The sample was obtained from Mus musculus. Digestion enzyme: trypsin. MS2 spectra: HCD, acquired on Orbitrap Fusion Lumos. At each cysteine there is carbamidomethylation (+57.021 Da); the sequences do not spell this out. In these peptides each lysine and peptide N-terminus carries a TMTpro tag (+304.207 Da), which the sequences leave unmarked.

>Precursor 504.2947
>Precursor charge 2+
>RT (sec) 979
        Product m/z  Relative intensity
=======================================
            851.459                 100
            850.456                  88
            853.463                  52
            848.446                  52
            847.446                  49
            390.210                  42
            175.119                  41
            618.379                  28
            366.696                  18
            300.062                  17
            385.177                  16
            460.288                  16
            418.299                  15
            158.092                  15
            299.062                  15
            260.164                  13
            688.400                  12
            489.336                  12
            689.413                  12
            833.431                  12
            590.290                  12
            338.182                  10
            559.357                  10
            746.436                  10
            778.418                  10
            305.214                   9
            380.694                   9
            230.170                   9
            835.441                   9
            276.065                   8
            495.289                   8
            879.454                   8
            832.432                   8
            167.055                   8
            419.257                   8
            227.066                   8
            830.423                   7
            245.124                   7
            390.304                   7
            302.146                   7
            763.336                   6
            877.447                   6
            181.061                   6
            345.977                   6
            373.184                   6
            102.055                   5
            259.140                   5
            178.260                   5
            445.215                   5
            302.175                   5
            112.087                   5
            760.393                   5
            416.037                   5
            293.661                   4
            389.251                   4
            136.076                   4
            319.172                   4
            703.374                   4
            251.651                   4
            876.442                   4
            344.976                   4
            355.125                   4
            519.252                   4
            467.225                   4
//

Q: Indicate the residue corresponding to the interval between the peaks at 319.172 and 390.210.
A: For a gap of 71.038, the match is alanine (A), with residue mass 71.037.

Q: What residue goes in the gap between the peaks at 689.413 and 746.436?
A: Observed 57.023, residue mass 57.021, matched to glycine (G).

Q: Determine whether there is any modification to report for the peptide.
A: None.

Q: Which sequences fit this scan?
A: IAEAGSR
Confidence: near certain

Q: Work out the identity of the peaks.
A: {"390.210": "y4", "175.119": "y1", "618.379": "b3", "418.299": "b1", "158.092": "y1-NH3", "489.336": "b2", "689.413": "b4", "590.290": "y6", "746.436": "b5", "305.214": "whole tag", "495.289": "precursor-H2O²⁺", "245.124": "y2-NH3", "390.304": "a1", "302.146": "y3-NH3", "373.184": "y4-NH3", "102.055": "E immonium", "112.087": "R-NH3 immonium", "319.172": "y3", "519.252": "y5"}

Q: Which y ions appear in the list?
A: y1, y3, y4, y5 and y6.